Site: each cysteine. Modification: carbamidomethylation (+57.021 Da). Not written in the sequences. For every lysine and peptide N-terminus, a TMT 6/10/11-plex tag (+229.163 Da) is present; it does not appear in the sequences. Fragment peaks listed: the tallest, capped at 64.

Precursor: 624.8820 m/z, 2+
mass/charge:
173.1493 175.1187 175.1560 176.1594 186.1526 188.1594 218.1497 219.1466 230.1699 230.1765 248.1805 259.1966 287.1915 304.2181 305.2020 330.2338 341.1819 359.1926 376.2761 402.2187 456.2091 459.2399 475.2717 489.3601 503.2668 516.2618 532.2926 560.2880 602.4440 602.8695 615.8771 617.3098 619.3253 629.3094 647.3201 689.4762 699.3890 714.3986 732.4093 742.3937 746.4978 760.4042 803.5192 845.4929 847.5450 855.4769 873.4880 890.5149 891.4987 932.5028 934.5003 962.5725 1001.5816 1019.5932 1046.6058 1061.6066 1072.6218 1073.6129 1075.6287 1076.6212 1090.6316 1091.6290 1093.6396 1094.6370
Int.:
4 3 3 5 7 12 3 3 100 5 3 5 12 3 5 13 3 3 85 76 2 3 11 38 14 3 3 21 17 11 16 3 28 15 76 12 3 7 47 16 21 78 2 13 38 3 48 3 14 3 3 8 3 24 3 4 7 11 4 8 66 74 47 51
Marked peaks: {"376.2761": "y1 +K", "489.3601": "y2 +I", "602.4440": "y3 +L", "689.4762": "y4 +S", "746.4978": "y5 +G", "847.5450": "y6 +T", "962.5725": "y7 +D", "287.1915": "b1 +G", "402.2187": "b2 +D", "503.2668": "b3 +T", "560.2880": "b4 +G", "647.3201": "b5 +S", "760.4042": "b6 +L", "873.4880": "b7 +I", "629.3094": "b5-H2O", "742.3937": "b6-H2O", "855.4769": "b7-H2O", "259.1966": "a1", "475.2717": "a3", "532.2926": "a4", "619.3253": "a5", "732.4093": "a6", "845.4929": "a7", "615.8771": "p-H2O++", "359.1926": "int TGSL", "230.1699": "intact tag"}
Ranked matches:
1. GDTGSLIK, probability 99%
PTMs: only the fixed ones
Mass error: +0.3 ppm
Backbone bonds with an ion: 7 of 7
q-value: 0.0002
Protein match: Methionine-R-sulfoxide reductase B2, mitochondrial (Msrb2, Q4FZX5)
Protein positions: 29-36

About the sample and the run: Species sampled: Rattus norvegicus. Recorded for this sample: material: whole brain. The digest was prepared with trypsin. Precursors were fragmented using HCD; instrument: Orbitrap Fusion.